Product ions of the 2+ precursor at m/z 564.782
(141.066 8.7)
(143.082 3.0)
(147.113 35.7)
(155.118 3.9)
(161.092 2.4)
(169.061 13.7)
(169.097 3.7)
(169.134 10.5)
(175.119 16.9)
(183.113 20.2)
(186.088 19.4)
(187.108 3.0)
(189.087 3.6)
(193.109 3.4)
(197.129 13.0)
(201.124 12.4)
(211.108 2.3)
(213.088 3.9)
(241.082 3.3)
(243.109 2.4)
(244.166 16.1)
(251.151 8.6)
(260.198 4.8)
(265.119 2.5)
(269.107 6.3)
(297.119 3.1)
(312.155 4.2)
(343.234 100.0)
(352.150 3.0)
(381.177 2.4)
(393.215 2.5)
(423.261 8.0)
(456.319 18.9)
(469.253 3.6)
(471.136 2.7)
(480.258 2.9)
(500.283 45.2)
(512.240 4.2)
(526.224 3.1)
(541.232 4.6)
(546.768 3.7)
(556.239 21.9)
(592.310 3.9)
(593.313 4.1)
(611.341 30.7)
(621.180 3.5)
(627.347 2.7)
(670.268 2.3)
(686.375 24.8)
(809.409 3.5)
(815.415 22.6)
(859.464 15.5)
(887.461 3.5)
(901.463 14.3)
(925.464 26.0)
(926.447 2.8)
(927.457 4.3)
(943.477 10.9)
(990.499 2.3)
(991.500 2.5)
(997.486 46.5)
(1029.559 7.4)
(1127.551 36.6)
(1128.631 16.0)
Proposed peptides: {"ANQEDDIPVK": "99%"}
Modified residues: none
Elemental formula: C47H77N13O19
Monoisotopic mass: 1127.5459 Da
Share of listed intensity explained: 37%
Bond coverage: 6 of 9
Protein: E3 ubiquitin-protein ligase SHPRH (Shprh, Q7TPQ3)
Residues: 1487-1496
Residues the ladder does not order: A1-N2, P8-V9
Interpreted peaks:
* 147.11 = y1+
* 169.06 = b2-NH3+
* 186.09 = b2+
* 297.12 = b3-NH3+
* 343.23 = y3+
* 456.32 = y4+
* 686.38 = y6+
* 815.42 = y7+
* 925.46 = y8-H2O+
* 926.45 = y8-NH3+
* 943.48 = y8+

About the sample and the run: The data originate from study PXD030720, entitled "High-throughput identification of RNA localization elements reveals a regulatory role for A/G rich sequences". The sample was sourced from Mus musculus. The protease here was trypsin. Instrument of acquisition: Q Exactive HF. Processing: isotope clusters collapsed and converted to charge 1; other peaks left as measured.